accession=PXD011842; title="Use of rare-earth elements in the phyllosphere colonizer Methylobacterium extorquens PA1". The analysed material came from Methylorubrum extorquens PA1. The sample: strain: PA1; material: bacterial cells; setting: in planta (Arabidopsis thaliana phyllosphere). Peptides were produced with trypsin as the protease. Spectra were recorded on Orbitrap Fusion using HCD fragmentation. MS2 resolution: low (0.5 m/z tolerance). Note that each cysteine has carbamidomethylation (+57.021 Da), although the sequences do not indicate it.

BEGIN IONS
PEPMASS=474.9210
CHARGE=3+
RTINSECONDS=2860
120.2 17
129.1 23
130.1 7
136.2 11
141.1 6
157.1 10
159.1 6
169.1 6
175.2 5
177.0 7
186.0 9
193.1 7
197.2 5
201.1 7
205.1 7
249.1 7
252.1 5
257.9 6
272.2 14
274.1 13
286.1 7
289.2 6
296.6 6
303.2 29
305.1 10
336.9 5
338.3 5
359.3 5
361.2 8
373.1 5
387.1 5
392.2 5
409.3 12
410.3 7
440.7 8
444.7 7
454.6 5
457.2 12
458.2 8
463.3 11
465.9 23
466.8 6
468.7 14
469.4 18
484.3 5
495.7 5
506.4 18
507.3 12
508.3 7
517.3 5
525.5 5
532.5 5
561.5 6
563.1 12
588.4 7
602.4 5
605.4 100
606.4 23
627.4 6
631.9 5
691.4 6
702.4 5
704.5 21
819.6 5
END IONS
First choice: AGGFTGDIVPVHPR [near certain]
Formula: C64H99N19O18; Monoisotopic mass: 1421.7415 Da; Error: -0.3 ppm; Intensity explained: 35%; Bonds covered: 6 of 13; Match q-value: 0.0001; Residues the ladder does not order: A1-G2, G3-I8, P10-V11
Labelled peaks:
ion	m/z
y1	175.2
y2	272.2
y3	409.3
y5	605.4
y5^2	303.2
y6	704.5
b2	129.1
y1-H2O	157.1
F immonium	120.2